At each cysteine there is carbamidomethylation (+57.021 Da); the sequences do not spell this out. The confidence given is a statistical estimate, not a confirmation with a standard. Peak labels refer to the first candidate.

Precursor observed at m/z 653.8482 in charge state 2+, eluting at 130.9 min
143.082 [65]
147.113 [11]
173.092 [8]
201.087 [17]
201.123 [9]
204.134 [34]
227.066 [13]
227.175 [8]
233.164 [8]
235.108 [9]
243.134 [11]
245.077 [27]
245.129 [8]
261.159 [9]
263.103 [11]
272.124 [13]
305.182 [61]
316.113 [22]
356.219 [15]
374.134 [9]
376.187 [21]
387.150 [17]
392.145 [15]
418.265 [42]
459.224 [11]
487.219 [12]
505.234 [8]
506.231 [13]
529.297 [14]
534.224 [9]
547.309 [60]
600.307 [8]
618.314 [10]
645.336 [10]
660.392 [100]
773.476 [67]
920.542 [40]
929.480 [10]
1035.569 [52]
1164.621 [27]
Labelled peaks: 143.082 [b2], 147.113 [y1], 173.092 [int AE-CO], 201.087 [int AE], 204.134 [y2], 227.066 [int ED-H2O], 227.175 [int LL], 233.164 [int FL-CO], 235.108 [int DF-CO], 243.134 [int LE], 245.077 [int ED], 261.159 [int FL], 263.103 [int DF], 272.124 [b3], 305.182 [y3], 316.113 [int AED], 356.219 [int LLE], 374.134 [int EDF-H2O], 376.187 [int DFL], 387.150 [b4], 392.145 [int EDF], 418.265 [y4], 529.297 [y5-H2O], 534.224 [b5], 547.309 [y5], 645.336 [precursor-NH3++], 660.392 [y6], 773.476 [y7], 920.542 [y8], 1035.569 [y9], 1164.621 [y10]
Putative peptide: AAEDFLLELTGK
Confidence: 0.99
Lower-ranked matches: none found
Mods: none
Molecular formula: C59H95N13O20
Precursor mass error: +0.2 ppm
Share of listed intensity explained: 90%
Protein's organism: Bdellovibrio bacteriovorus
Observed mass: 1305.682 Da
Order not fixed by the main ion series: none

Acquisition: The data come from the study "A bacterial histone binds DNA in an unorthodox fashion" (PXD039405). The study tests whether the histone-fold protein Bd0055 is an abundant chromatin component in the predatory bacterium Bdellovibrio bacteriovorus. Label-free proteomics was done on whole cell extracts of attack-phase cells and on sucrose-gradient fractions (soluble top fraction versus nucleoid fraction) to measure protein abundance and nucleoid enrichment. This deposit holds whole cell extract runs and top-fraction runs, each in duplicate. Recorded for this sample: organism: Bdellovibrio bacteriovorus; material: cells; extract: whole cell extract; method: Q Exactive, HCD, 120 min gradient. The protease here was trypsin. Tandem mass spectra were obtained by HCD.